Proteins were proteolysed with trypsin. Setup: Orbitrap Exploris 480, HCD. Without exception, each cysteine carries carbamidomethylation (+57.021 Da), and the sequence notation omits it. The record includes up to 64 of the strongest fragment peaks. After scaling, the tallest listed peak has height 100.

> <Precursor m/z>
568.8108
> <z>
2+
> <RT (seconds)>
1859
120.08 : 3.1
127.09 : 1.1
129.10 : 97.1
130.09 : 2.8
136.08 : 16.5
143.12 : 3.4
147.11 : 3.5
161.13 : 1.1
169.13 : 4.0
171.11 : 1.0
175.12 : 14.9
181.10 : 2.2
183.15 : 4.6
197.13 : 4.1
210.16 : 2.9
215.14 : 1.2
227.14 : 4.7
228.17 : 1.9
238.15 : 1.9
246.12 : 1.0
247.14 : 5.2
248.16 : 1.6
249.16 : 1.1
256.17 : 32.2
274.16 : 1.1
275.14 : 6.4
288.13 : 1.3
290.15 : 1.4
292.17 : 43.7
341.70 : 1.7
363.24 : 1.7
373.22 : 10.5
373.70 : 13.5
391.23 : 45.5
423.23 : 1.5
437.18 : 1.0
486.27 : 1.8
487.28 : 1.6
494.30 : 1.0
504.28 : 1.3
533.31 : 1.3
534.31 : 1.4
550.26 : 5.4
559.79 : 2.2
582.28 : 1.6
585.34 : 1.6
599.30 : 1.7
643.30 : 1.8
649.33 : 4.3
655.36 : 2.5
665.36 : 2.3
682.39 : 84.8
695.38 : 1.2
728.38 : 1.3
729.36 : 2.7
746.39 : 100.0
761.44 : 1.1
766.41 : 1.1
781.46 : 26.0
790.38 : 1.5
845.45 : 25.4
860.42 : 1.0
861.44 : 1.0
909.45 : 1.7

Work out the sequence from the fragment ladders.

At charge 2+, a precursor m/z of 568.8108 gives a neutral mass of 1135.607 Da.

y series, read from the C-terminus, beginning at water plus a proton (19.018):
y1 175.12: +156.10 = R
y2 290.15: +115.03 = D
y3 437.18: +147.03 = M(+15.99)
y4 550.26: +113.08 = L/I
y5 649.33: +99.07 = V
y6 746.39: +97.06 = P
y7 845.45: +99.06 = V
Beyond the last y ion, up to the whole peptide (MH+): 291.16 = a gap that could be K + Y

Reading the b ions from the N-terminus, with a proton (1.007) as the start:
b2 292.17: +291.16 = a gap that could be K + Y
b3 391.23: +99.06 = V

Reading, N- to C-terminus: [gap 291.16]VPVLM[Oxidation]DR (unresolved stretches are given as masses). Any L could be I.

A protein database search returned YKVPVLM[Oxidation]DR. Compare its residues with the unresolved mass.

The gap of 291.16 is YK, calculated 291.158.
The peptide's calculated mass is 1135.606 Da.

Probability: 0.99
What each peak is: 175.12 -> y1, 290.15 -> y2, 437.18 -> y3, 550.26 -> y4, 649.33 -> y5, 746.39 -> y6, 373.70 -> y6^2, 845.45 -> y7, 423.23 -> y7^2, 487.28 -> y8^2, 292.17 -> b2, 391.23 -> b3, 486.27 -> y4-CH4SO, 585.34 -> y5-CH4SO, 682.39 -> y6-CH4SO, 728.38 -> y6-H2O, 729.36 -> y6-NH3, 341.70 -> y6-CH4SO^2, 781.46 -> y7-CH4SO, 274.16 -> b2-H2O, 275.14 -> b2-NH3, 373.22 -> b3-H2O, 363.24 -> a3, 169.13 -> int VP-CO, 197.13 -> int VP, 228.17 -> int KV, 136.08 -> imm Y